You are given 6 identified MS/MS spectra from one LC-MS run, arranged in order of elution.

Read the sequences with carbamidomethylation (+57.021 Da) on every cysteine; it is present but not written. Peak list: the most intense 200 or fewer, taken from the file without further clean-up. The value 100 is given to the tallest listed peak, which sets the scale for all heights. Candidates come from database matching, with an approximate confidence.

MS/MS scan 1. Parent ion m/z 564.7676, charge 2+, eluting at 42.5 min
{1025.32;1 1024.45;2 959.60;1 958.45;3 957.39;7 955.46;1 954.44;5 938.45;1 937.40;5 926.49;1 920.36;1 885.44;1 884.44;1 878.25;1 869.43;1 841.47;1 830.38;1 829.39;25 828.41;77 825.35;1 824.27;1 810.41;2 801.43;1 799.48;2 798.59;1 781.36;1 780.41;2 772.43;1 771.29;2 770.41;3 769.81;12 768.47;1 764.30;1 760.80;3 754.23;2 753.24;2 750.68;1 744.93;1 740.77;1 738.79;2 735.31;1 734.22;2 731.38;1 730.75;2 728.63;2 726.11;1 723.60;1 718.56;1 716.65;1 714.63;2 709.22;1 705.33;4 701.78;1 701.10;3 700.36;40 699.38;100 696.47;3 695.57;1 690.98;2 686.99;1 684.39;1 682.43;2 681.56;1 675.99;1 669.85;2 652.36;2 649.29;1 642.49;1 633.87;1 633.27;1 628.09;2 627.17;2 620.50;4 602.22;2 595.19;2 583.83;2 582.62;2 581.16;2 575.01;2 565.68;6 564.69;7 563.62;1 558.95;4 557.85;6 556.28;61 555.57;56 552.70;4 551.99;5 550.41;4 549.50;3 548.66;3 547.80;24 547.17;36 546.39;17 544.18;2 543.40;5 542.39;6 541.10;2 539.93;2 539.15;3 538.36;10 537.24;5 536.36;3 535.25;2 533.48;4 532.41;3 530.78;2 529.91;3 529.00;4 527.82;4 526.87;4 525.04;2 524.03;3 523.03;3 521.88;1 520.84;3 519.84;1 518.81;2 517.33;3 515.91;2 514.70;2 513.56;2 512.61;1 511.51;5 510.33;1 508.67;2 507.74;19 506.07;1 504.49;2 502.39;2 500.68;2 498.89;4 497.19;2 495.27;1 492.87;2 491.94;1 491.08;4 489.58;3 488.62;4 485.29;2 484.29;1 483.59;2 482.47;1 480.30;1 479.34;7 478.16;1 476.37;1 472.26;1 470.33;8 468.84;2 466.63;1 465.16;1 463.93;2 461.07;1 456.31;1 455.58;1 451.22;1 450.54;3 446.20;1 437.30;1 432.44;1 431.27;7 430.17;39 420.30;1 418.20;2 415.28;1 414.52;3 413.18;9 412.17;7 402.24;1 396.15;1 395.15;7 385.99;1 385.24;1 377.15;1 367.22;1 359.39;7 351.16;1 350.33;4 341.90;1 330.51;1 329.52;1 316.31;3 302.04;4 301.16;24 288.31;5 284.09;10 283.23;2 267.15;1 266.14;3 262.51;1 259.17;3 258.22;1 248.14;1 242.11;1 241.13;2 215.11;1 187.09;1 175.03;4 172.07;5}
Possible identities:
* NGEEPNEALR | confident, 99%
PTMs: none
Mass error: -0.1 ppm
Cleavages seen: 7 of 9
Observed mass: 1127.521 Da
Residues whose order the peaks leave open: P5-E7
Fragment ions:
| m/z | ion |
|---|---|
| 175.03 | y1 +R |
| 288.31 | y2 +L |
| 359.39 | y3 +A |
| 699.38 | y6 +PNE |
| 828.41 | y7 +E |
| 957.39 | y8 +E |
| 507.74 | y9 2+ +G |
| 172.07 | b2 +NG |
| 301.16 | b3 +E |
| 430.17 | b4 +E |
| 954.44 | b9 |
| 810.41 | y7-H2O |
| 284.09 | b3-NH3 |
| 412.17 | b4-H2O |
| 413.18 | b4-NH3 |
| 937.40 | b9-NH3 |
| 470.33 | y4-H2O or y8-H2O 2+ |
| 555.57 | p-H2O 2+ |
| 431.27 | b4 isotope |
| 700.36 | y6 isotope |
| 829.39 | y7 isotope |
| 938.45 | b9-NH3 isotope |
| 955.46 | b9 isotope |
| 958.45 | y8 isotope |

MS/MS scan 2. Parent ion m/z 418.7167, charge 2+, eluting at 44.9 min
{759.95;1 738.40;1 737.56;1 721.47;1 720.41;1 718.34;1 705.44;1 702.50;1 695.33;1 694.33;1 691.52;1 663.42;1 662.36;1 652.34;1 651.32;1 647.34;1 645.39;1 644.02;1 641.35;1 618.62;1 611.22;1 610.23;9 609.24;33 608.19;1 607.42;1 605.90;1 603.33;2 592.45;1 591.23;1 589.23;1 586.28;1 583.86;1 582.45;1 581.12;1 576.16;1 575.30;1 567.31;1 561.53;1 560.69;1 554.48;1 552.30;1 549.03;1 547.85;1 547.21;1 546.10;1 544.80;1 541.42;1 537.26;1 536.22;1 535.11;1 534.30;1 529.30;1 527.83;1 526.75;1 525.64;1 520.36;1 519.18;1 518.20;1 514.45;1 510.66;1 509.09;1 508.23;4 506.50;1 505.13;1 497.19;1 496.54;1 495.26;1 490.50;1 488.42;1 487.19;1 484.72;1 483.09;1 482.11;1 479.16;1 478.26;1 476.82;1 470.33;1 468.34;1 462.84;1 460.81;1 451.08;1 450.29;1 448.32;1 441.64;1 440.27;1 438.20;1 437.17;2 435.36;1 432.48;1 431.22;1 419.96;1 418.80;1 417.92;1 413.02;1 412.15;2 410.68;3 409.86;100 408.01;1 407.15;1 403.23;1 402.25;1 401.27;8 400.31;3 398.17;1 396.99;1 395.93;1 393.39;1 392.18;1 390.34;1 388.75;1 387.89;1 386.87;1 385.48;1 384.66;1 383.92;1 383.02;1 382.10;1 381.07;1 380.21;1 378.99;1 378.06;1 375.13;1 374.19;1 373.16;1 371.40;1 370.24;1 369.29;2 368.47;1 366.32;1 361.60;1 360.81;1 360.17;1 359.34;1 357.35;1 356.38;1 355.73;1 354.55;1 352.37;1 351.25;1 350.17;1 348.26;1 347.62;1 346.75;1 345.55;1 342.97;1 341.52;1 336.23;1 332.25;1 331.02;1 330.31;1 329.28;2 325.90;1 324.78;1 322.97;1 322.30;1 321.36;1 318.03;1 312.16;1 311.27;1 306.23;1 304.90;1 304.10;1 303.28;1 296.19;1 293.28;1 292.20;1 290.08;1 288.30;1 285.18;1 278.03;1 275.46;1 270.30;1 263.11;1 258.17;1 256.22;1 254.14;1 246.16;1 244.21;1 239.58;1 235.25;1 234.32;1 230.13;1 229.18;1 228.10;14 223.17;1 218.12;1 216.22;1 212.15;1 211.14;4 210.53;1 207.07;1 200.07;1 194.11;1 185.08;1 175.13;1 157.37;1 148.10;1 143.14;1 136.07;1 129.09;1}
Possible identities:
* VQTAFDR | confident, 98%
PTMs: none
Mass error: +0.0 ppm
Cleavages seen: 4 of 6
Observed mass: 835.419 Da
Residues whose order the peaks leave open: F5-R7
Fragment ions:
| m/z | ion |
|---|---|
| 437.17 | y3 +FDR |
| 508.23 | y4 +A |
| 609.24 | y5 +T |
| 369.29 | y6 2+ +Q |
| 228.10 | b2 +VQ |
| 400.31 | b4 +TA |
| 211.14 | b2-NH3 |
| 409.86 | p-H2O 2+ |
| 438.20 | y3 isotope |
| 509.09 | y4 isotope |
| 610.23 | y5 isotope |

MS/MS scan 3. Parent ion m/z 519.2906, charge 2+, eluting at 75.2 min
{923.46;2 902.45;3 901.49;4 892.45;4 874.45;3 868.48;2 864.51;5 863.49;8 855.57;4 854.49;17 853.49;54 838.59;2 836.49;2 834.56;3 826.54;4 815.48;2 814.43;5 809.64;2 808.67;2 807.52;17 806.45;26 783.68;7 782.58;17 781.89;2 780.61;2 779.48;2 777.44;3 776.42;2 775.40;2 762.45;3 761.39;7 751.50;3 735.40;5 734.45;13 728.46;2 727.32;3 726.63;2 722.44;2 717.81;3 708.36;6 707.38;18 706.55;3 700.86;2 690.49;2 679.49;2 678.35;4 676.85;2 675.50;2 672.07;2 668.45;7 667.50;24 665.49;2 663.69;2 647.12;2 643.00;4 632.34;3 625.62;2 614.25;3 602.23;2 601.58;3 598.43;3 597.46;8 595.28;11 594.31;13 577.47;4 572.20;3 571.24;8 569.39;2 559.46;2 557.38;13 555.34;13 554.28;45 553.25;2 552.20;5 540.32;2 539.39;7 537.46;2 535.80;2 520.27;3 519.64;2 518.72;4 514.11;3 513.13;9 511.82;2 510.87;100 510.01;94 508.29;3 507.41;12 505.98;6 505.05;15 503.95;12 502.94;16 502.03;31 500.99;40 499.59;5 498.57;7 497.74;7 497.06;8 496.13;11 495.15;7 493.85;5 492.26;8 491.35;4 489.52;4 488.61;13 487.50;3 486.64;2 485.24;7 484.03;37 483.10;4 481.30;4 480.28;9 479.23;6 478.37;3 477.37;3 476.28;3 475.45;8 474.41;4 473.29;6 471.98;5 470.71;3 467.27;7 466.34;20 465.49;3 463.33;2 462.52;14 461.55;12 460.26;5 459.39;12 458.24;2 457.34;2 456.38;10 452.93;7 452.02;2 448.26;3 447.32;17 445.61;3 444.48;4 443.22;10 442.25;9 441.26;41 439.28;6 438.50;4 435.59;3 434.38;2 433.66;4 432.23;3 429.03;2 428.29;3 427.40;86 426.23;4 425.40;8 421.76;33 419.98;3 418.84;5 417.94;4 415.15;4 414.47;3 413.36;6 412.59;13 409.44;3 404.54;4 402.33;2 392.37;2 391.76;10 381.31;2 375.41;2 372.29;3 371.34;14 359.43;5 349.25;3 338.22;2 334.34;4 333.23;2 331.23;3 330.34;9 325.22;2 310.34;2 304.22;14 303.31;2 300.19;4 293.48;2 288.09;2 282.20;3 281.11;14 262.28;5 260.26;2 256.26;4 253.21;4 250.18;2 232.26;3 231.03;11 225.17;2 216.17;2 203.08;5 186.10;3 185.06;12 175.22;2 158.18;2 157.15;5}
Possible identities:
* ALADIIHER | confident, 99%
PTMs: none
Mass error: +0.1 ppm
Cleavages seen: 8 of 8
Observed mass: 1036.567 Da
Residues whose order the peaks leave open: none
Fragment ions:
| m/z | ion |
|---|---|
| 175.22 | y1 +R |
| 304.22 | y2 +E |
| 441.26 | y3 +H |
| 554.28 | y4 +I |
| 667.50 | y5 +I |
| 782.58 | y6 +D |
| 391.76 | y6 2+ |
| 853.49 | y7 +A |
| 427.40 | y7 2+ |
| 484.03 | y8 2+ +L |
| 185.06 | b2 +AL |
| 256.26 | b3 +A |
| 371.34 | b4 +D |
| 597.46 | b6 +II |
| 734.45 | b7 +H |
| 863.49 | b8 +E |
| 466.34 | b5-H2O |
| 510.01 | p-H2O 2+ |
| 372.29 | b4 isotope |
| 442.25 | y3 isotope |
| 467.27 | b5-H2O isotope |
| 555.34 | y4 isotope |
| 598.43 | b6 isotope |
| 668.45 | y5 isotope |
| 735.40 | b7 isotope |
| 783.68 | y6 isotope |
| 854.49 | y7 isotope |
| 864.51 | b8 isotope |

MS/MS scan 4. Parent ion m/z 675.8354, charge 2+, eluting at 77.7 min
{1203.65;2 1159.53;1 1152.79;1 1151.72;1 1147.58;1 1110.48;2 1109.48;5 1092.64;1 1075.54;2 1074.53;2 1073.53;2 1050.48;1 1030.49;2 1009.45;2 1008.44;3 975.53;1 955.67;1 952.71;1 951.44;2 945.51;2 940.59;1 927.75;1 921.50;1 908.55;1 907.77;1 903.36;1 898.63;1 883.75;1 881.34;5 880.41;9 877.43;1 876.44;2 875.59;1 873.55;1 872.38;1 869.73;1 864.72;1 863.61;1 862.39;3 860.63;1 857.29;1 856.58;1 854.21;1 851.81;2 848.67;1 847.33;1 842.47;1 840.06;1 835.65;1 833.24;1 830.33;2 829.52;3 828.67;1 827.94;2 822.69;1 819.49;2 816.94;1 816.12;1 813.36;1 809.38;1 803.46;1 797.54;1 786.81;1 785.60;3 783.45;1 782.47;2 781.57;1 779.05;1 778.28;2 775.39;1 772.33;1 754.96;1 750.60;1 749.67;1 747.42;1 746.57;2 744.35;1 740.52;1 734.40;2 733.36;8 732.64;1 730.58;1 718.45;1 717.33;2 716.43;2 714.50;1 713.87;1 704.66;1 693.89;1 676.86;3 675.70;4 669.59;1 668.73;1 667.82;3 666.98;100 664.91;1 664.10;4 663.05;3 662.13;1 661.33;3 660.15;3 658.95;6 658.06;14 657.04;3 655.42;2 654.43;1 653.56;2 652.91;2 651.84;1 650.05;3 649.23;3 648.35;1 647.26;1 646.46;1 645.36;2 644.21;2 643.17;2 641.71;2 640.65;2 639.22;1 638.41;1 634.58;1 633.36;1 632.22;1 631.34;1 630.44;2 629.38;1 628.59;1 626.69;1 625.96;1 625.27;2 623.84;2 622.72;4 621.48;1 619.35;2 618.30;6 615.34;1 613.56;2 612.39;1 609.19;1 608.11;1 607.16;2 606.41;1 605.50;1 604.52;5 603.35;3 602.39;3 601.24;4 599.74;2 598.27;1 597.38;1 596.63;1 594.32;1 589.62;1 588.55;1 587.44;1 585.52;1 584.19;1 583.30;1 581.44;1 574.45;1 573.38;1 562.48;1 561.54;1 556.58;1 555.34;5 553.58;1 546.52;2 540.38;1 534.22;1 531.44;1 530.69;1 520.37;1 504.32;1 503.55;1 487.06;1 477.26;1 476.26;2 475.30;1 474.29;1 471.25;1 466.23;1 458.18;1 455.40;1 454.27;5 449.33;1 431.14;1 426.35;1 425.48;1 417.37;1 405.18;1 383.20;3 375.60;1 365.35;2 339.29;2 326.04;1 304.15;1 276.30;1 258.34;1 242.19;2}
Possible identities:
* QLTGAFDSNIER | confident, 98%
PTMs: none
Mass error: -1.0 ppm
Cleavages seen: 3 of 11
Observed mass: 1349.656 Da
Residues whose order the peaks leave open: Q1-L2, G4-A5, F6-R12
Fragment ions:
| m/z | ion |
|---|---|
| 880.41 | y7 |
| 1008.44 | y9 +GA |
| 1109.48 | y10 +T |
| 555.34 | y10 2+ |
| 862.39 | y7-H2O |
| 383.20 | b4-NH3 |
| 454.27 | b5-NH3 |
| 666.98 | p-H2O 2+ |
| 455.40 | b5-NH3 isotope |
| 881.34 | y7 isotope |
| 1009.45 | y9 isotope |
| 1110.48 | y10 isotope |

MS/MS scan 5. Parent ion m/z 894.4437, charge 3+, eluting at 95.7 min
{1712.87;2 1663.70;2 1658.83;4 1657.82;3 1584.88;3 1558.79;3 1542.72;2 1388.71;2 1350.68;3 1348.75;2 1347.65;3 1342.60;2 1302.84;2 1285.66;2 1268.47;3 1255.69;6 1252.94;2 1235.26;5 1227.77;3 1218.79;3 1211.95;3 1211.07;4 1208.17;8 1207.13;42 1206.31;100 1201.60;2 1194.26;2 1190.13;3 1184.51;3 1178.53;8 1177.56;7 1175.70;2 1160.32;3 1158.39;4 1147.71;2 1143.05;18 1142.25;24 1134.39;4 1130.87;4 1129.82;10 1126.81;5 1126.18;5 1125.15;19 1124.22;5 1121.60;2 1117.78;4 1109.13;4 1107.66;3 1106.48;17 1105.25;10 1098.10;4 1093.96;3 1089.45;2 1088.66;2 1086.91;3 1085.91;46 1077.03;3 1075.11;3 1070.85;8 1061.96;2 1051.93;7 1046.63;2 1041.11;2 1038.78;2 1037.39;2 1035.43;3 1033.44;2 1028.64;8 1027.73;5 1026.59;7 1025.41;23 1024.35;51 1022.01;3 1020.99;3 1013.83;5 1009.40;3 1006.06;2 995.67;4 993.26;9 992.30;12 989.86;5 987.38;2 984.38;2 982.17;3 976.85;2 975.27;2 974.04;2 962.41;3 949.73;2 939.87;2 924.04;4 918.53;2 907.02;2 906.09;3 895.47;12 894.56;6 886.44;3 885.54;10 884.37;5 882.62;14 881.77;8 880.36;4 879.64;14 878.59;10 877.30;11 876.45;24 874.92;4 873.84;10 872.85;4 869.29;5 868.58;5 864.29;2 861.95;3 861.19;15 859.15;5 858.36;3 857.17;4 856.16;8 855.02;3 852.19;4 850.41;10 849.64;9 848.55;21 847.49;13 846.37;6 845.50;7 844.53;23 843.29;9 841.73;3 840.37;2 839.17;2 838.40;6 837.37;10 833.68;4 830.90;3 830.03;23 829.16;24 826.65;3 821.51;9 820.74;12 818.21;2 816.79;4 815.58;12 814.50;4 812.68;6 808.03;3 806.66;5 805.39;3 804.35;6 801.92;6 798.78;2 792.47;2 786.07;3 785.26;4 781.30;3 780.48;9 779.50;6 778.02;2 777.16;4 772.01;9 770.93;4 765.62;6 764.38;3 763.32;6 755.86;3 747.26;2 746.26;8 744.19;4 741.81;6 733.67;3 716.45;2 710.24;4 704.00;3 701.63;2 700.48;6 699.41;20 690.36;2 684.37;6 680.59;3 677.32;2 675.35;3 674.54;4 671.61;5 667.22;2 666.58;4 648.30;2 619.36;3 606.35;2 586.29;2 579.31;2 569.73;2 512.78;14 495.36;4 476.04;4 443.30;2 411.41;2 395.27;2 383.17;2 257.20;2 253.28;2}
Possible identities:
* NGVGALDASSLSYDHAVPLDPVNVDR | confident, 99%
PTMs: none
Mass error: -0.0 ppm
Cleavages seen: 8 of 25
Observed mass: 2680.309 Da
Residues whose order the peaks leave open: N1-V3, G4-A5, D7-D14, H15-A16, P18-L19, P21-R26
Fragment ions:
| m/z | ion |
|---|---|
| 699.41 | y6 |
| 814.50 | y7 +D |
| 1024.35 | y9 +PL |
| 512.78 | y9 2+ |
| 1085.91 | y20 2+ |
| 1142.25 | y21 2+ +L |
| 1206.31 | y23 2+ +GA |
| 1350.68 | b14 |
| 1558.79 | b16 +HA |
| 1657.82 | b17 +V |
| 1106.48 | y10-NH3 |
| 844.53 | a10 |
| 992.30 | b20 2+ or y18 2+ |
| 700.48 | y6 isotope |
| 1025.41 | y9 isotope |
| 1107.66 | y10-NH3 isotope |
| 1658.83 | b17 isotope |

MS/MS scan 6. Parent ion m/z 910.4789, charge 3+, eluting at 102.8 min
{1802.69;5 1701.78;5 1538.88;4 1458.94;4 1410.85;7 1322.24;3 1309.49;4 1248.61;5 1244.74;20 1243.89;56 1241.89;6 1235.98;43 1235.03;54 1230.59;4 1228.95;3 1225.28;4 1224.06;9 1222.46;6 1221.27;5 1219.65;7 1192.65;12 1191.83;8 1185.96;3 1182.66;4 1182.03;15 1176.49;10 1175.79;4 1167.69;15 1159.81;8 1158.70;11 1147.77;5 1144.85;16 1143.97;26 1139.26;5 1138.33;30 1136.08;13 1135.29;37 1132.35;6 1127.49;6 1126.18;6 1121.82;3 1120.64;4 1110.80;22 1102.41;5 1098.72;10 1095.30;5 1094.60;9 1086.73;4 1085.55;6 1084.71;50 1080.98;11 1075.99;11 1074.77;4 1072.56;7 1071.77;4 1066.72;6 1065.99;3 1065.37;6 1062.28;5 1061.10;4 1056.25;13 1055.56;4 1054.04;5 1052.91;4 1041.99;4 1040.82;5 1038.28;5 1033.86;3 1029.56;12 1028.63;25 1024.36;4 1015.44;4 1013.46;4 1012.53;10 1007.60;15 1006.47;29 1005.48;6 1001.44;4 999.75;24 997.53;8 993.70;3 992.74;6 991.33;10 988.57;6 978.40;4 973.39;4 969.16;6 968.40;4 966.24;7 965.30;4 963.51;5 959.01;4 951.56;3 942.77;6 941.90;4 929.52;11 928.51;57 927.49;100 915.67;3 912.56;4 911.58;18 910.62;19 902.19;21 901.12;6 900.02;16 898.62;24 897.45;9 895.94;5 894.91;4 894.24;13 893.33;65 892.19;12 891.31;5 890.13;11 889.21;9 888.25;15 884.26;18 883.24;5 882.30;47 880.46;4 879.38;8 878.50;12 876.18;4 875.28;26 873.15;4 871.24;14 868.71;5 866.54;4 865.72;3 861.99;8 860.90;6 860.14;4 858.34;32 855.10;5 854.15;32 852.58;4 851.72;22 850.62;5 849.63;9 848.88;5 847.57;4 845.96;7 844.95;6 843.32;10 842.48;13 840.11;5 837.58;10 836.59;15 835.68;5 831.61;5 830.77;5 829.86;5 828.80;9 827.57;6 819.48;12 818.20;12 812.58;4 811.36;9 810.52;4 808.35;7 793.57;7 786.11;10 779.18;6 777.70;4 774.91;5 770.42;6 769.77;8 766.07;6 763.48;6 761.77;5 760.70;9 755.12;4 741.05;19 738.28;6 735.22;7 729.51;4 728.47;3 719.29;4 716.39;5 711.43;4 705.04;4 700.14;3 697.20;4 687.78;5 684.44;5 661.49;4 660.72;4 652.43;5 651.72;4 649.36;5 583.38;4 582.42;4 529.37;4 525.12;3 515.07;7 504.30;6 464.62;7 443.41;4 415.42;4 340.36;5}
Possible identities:
* LFSITGLDSHPELQYTPFTPQIPK | probable, 90%
PTMs: none
Mass error: +1.3 ppm
Cleavages seen: 13 of 23
Observed mass: 2728.415 Da
Residues whose order the peaks leave open: L1-F2, S3-I4, H10-L13, P17-T19, P20-I22, P23-K24
Fragment ions:
| m/z | ion |
|---|---|
| 582.42 | y5 |
| 927.49 | y8 +PFT |
| 1028.63 | y9 +T |
| 898.62 | y15 2+ |
| 999.75 | y17 2+ +DS |
| 1056.25 | y18 2+ +L |
| 1084.71 | y19 2+ +G |
| 1135.29 | y20 2+ +T |
| 1235.03 | y22 2+ +SI |
| 847.57 | b8 |
| 1410.85 | b13 |
| 1538.88 | b14 +Q |
| 1701.78 | b15 +Y |
| 851.72 | b15 2+ |
| 902.19 | b16 2+ +T |
| 1243.89 | b22 2+ |
| 842.48 | b15-H2O 2+ |
| 819.48 | a8 |
| 893.33 | b16-H2O 2+ or b16-NH3 2+ |
| 1191.83 | y21 2+ or y10 |
| 928.51 | y8 isotope |
| 1029.56 | y9 isotope |

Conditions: The digest was prepared with trypsin. Precursors were fragmented using CID; instrument: LTQ Orbitrap Velos. Fragments were measured at unit resolution, so match them within 0.5 m/z.